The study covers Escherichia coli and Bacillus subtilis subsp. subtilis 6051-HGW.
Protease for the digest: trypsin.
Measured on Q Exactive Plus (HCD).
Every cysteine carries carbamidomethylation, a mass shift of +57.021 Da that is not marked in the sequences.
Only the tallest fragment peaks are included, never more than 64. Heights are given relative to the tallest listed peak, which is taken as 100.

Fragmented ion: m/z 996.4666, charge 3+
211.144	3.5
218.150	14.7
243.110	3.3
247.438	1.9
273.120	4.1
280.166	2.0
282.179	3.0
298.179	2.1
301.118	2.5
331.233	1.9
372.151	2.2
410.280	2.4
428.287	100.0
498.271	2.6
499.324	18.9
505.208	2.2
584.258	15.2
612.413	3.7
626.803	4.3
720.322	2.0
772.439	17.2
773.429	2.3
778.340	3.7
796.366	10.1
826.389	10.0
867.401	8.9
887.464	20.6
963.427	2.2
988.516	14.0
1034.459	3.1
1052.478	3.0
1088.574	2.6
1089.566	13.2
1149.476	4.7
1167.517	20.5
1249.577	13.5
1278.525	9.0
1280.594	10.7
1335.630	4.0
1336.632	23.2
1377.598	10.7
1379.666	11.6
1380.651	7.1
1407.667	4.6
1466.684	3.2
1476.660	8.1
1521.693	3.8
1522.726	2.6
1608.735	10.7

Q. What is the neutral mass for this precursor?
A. Taking the proton mass 1.00728 off the m/z and then multiplying by 3 gives 2986.378 Da.

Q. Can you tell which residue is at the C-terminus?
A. The residue is lysine (K).

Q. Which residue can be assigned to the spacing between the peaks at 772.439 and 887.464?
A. Gap: 115.025 | Match: asparagine (N) with deamidation | Residue mass: 115.027

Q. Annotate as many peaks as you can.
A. 218.15 is y2 +AK, 331.23 is y3 +L, 428.29 is y4 +P, 499.32 is y5 +A, 612.41 is y6 +L, 772.44 is y7 +C, 887.46 is y8 +N(deam), 988.52 is y9 +T, 1089.57 is y10 +T, 1249.58 is y11 +C, 1336.63 is y12 +S, 1407.67 is y13 +A, 1521.69 is y14 +N, 1608.74 is y15 +S, 243.11 is b3 +GAN, 505.21 is b5 +FD, 796.37 is b7 +KY, 867.40 is b8 +A, 1052.48 is b10 +GQ, 1167.52 is b11 +D, 584.26 is b11++, 1280.59 is b12 +I, 1379.67 is b13 +V, 1466.68 is b14 +S, 826.39 is b16++ +NA, 778.34 is b7-H2O, 1034.46 is b10-H2O, 1149.48 is b11-H2O, 211.14 is internal PL, 273.12 is internal SNA, 282.18 is internal LAP, 372.15 is internal AGQD

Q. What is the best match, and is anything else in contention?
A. GANFDKYAGQDIVSNASCTTN(deam)CLAPLAK (99%)

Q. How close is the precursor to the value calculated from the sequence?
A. m/z (calc) = 996.4673; error = -0.7 ppm.